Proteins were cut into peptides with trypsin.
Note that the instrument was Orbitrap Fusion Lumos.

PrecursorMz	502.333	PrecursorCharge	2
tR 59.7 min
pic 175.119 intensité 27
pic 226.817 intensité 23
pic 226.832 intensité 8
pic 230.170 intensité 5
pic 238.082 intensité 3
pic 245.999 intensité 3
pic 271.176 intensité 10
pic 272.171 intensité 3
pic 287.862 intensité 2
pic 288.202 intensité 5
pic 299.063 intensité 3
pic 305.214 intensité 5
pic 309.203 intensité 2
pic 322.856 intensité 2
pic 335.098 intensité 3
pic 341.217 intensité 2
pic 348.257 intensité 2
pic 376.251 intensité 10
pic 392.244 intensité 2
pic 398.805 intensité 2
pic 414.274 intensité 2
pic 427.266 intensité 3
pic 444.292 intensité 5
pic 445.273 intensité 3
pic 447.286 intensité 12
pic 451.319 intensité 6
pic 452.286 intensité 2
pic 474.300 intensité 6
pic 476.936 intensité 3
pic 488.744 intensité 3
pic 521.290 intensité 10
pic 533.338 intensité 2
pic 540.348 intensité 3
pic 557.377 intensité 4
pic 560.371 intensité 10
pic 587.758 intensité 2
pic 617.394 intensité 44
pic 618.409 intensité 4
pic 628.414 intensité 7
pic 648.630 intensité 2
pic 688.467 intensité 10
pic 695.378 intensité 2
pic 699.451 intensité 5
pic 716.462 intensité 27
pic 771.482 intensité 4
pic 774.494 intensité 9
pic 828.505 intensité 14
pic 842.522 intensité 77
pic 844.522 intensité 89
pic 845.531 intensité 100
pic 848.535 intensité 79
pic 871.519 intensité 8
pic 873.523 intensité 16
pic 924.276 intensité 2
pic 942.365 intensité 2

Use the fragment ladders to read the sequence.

Precursor m/z 502.333 at 2+ works out to 1002.651 Da neutral mass.

With water plus a proton (19.018) as the starting point, the y ladder from the C-terminus reads:
y1 175.119: +156.101 = R
y2 288.202: +113.083 = L/I
y 444.292: +156.090 = a mass that would fit R, or G + V
y 557.377: +113.085 = L/I
y 628.414: +71.037 = A
Remainder from the last y ion to MH+: 375.24 = A with the terminal +304.21

The b-ion series, read from the N-terminus, with a start of 1.007 (one proton):
b1 376.251: +375.244 = A with the terminal +304.21
b2 447.286: +71.035 = A
b3 560.371: +113.085 = L/I
b4 617.394: +57.023 = G
b5 716.462: +99.068 = V
What remains between the final b ion and the whole peptide (MH+, less water)? 269.19 = a mass that would fit L/I + R

So the match is [TMTpro]-AALGVLR, and its mass works out to 1002.651 Da. The steps do not tell L from I, so the letters chosen there are not shown by the ladders.

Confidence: 99%
Fragment assignments: [(617.394, "b_4"), (716.462, "b_5"), (175.119, "y_1"), (447.286, "b_2"), (376.251, "b_1"), (560.371, "b_3"), (271.176, "y_2-NH3"), (688.467, "a_5"), (628.414, "y_6"), (305.214, "cleaved tag"), (288.202, "y_2"), (444.292, "y_4"), (557.377, "y_5"), (540.348, "y_5-NH3"), (427.266, "y_4-NH3"), (348.257, "a_1"), (341.217, "ALGV internal")]